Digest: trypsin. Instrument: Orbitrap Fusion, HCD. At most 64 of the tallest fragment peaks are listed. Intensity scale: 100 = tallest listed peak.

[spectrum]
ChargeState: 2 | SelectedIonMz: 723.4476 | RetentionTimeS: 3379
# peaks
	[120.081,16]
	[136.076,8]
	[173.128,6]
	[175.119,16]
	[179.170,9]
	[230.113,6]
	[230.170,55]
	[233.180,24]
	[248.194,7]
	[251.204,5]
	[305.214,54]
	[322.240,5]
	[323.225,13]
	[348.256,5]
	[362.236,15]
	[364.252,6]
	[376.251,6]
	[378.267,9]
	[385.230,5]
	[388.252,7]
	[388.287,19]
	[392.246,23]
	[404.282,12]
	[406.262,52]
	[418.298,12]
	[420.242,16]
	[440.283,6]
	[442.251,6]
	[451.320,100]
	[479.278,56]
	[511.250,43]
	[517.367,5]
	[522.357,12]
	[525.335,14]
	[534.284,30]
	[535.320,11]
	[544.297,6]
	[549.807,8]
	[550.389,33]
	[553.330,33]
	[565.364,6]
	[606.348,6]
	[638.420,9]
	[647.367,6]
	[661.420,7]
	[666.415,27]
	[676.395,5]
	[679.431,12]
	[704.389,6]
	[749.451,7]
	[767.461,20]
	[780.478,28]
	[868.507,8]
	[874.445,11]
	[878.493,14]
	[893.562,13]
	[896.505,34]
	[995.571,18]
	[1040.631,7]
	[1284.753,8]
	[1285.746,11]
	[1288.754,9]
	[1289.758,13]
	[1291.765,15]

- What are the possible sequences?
  #1 [TMTpro]-TFLTEVK[TMTpro] | 0.99

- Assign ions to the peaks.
  120.081 -> imm. F | 305.214 -> cleaved tag | 378.267 -> a1+ | 406.262 -> b1+ | 451.320 -> y1+ | 525.335 -> a2+ | 535.320 -> b2-H2O+ | 550.389 -> y2+ | 553.330 -> b2+ | 638.420 -> a3+ | 661.420 -> y3-H2O+ | 666.415 -> b3+ | 679.431 -> y3+ | 749.451 -> b4-H2O+ | 767.461 -> b4+ | 780.478 -> y4+ | 868.507 -> a5+ | 878.493 -> b5-H2O+ | 893.562 -> y5+ | 896.505 -> b5+ | 995.571 -> b6+ | 1040.631 -> y6+